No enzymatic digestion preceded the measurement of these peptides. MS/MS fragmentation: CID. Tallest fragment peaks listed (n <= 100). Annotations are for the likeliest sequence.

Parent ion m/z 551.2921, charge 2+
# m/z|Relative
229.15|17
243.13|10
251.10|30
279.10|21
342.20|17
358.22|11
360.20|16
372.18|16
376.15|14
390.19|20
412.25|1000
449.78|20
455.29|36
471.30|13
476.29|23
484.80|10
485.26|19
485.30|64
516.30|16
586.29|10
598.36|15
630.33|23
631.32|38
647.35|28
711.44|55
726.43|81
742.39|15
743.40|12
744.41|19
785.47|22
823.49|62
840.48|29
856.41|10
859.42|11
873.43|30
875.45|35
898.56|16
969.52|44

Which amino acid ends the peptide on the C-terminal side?
It is leucine or isoleucine (L/I).

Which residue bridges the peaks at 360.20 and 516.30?
The separation is 156.10, consistent with arginine (R) at residue mass 156.10.

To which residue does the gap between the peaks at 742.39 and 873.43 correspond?
Measured gap 131.04 versus residue mass 131.04: a match to methionine (M).

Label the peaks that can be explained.
y2 229.15
y3 360.20
y4 516.30
y6 726.43
y7 823.49
y7++ 412.25
b2 279.10
b3 376.15
b5 586.29
b6 742.39
b7 873.43
y8-NH3 969.52
y8-NH3++ 485.26
b7-NH3 856.41
a2 251.10

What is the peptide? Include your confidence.
DYPPLRMPI, firm

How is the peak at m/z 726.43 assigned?
The m/z 726.43 peak is y6, meaning the last 6 residues (PLRMPI), charge 1+.

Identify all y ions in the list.
y2, y3, y4, y6 and y7.